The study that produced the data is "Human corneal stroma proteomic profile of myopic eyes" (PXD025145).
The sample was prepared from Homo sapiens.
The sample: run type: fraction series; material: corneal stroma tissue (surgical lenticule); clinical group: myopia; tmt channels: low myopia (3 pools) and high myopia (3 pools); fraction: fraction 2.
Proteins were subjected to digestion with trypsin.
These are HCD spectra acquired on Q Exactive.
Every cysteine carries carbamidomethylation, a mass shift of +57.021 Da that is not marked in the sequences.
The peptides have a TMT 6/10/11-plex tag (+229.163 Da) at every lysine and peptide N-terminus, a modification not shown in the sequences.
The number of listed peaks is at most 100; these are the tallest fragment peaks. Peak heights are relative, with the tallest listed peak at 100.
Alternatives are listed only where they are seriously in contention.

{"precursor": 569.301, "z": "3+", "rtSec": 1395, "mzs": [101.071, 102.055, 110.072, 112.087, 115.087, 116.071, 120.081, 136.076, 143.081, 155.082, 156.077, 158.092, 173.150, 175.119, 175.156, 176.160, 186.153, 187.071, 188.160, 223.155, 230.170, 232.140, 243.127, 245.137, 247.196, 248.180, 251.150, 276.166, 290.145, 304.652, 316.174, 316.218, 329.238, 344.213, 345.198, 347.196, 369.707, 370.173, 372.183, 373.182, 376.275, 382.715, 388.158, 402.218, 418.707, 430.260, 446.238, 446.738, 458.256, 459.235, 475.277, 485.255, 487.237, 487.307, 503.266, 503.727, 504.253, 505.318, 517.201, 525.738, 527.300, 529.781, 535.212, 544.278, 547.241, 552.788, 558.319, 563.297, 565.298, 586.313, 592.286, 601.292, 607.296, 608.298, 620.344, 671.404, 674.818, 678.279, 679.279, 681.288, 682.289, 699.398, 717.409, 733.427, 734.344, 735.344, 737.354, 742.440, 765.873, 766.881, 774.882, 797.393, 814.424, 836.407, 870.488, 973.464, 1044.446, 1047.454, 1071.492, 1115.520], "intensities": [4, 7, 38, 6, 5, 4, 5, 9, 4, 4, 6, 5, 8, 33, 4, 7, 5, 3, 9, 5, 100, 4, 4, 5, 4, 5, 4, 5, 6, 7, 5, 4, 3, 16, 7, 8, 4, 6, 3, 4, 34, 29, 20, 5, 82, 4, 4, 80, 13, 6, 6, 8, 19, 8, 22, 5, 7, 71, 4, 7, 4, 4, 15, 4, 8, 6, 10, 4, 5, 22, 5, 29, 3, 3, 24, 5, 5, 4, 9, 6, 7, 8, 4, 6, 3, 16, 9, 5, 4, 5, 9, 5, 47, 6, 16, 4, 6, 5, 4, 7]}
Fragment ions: {"Imm-Q": 101.07, "Imm-E": 102.06, "Imm-H": 110.07, "tag ion": 230.17, "a1": 316.22, "b1": 344.21, "y1": 376.28, "internal ID(na)H": 388.16, "a2": 430.26, "b2": 458.26, "b6++": 487.24, "y2-H2O": 487.31, "y6++": 504.25, "y2": 505.32, "a3": 558.32, "p-H2O+++": 563.30, "b3": 586.31, "b8-H2O++": 592.29, "b8++": 601.29, "y3": 620.34, "a4": 671.40, "b4": 699.40, "y4": 733.43, "b5": 836.41, "y5": 870.49, "b6": 973.46}
Best match: NNQIDHIDEK, carrying a sodium ion in place of a proton (+21.982 Da) at an undetermined site
Conf.: 90%
Alternatives: none found
Neutral mass: 1704.881 Da